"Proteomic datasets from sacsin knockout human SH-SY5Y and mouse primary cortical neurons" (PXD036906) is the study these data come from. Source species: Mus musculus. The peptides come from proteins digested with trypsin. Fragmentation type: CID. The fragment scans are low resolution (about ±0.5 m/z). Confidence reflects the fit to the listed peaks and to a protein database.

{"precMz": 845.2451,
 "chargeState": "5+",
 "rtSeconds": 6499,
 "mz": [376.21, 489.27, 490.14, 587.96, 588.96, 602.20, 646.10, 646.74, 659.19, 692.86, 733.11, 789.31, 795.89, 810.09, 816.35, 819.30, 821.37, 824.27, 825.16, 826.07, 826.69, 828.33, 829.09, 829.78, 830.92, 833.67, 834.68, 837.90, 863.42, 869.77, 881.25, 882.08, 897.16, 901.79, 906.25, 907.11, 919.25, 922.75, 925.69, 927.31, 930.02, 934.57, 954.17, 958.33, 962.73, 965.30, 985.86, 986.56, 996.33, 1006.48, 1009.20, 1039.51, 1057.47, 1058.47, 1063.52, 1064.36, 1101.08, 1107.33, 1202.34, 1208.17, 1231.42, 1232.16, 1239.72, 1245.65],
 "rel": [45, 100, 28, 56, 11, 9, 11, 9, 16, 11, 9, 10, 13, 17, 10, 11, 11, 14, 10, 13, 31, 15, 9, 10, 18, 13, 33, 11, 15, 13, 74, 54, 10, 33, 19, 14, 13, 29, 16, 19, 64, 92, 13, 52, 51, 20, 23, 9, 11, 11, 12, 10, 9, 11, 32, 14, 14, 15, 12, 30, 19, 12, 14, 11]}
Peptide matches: {"[TMT6plex]-GDFLASLENDIK[TMT6plex]PAFGTNQEDYASYIMNGIIK[TMT6plex]": "fairly high, 90%"}
Modifications: a TMT 6/10/11-plex tag on the N-terminus, a TMT 6/10/11-plex tag on K12 and a TMT 6/10/11-plex tag on K32 | Elemental formula: C182[13C]12H300N41[15N]3O58S | Theoretical neutral mass: 4221.1912 Da | Error: -0.5 ppm | Intensity explained: 24% | Cleavages seen: 5 of 31 | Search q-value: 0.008 | From protein: Vesicle-fusing ATPase (Nsf, P46460) | Position in protein: 478-509 | Species: Mus musculus | Precursor neutral mass: 4221.189 Da | Residues the ladder does not order: G1-K12, A14-G29
Explained peaks: y1 at 376.21, y2 at 489.27, y2 M+1 at 490.14, y3 at 602.20, b12²⁺ at 881.25, b13²⁺ at 930.02, y20²⁺ at 1231.42